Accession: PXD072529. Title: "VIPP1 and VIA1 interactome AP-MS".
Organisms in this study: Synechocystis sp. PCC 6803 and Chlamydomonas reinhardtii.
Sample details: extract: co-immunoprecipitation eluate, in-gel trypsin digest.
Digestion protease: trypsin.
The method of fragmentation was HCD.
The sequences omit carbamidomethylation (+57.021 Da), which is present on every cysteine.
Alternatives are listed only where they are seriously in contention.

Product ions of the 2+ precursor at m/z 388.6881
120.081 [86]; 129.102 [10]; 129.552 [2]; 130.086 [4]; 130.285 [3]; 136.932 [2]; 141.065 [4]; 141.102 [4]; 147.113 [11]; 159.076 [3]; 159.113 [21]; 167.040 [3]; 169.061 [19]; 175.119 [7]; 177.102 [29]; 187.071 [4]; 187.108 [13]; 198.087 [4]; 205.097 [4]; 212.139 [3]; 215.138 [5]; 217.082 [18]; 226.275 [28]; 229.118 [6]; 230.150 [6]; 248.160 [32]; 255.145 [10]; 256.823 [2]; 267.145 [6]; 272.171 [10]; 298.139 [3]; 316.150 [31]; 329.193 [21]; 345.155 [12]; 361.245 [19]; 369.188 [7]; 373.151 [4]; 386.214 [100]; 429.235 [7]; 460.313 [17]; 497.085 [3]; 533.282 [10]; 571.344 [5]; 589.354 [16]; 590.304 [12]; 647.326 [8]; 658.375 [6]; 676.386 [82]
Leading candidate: EGGFGGPR
Confidence in the match: 0.99
Competing matches: nothing close
Mods: none
Calculated monoisotopic mass: 775.3613 Da
Precursor error: +0.4 ppm
Matched intensity: 47%
Cleavages seen: 7 of 7
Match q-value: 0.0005
From protein: Plectin/eS10 N-terminal domain-containing protein (CHLRE_09g411100v5, A8J4Q3)
Precursor neutral mass: 775.362 Da
Order taken from the database: none
Interpreted peaks: 175.119 -> y1, 272.171 -> y2, 329.193 -> y3, 386.214 -> y4, 533.282 -> y5, 267.145 -> y5²⁺, 590.304 -> y6, 647.326 -> y7, 187.071 -> b2, 255.145 -> y2-NH3, 369.188 -> y4-NH3, 169.061 -> b2-H2O, 373.151 -> b4-H2O, 159.076 -> a2, 177.102 -> GF-CO internal, 205.097 -> GF internal, 120.081 -> imm F